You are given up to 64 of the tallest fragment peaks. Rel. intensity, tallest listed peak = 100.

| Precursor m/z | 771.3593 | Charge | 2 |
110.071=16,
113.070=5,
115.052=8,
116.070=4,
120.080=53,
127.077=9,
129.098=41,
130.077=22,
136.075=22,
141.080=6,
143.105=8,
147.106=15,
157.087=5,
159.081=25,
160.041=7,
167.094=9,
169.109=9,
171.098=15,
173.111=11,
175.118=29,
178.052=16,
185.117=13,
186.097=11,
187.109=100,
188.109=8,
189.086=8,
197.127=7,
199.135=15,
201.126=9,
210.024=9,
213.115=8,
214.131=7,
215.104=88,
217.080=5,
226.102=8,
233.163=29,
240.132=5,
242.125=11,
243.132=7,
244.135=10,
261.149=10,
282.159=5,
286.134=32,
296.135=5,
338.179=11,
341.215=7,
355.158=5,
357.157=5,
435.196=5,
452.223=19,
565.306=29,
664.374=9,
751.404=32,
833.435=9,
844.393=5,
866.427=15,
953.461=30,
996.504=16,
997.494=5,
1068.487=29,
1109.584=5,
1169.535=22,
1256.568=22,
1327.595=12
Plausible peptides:
  DVASTDSDSVLNYR, probability 99%
Mods: none
Error: +2.3 ppm
Intensity explained: 51%
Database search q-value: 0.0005
Neutral mass: 1540.704 Da
Identified fragments:
175.118: y1
338.179: y2
452.223: y3
565.306: y4
664.374: y5
751.404: y6
866.427: y7
953.461: y8
1068.487: y9
1169.535: y10
1256.568: y11
1327.595: y12
215.104: b2
286.134: b3
435.196: y3-NH3
355.158: b4-H2O
187.109: a2
189.086: ST internal
217.080: TD internal
136.075: Y immonium

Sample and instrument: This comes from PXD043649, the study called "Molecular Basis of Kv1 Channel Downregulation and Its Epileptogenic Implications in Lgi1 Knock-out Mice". Organism of origin: Mus musculus. Recorded for this sample: extract: anti-Kv1.2 immunoprecipitate (CHAPS-solubilised). enzyme=trypsin. Instrument used: Q Exactive.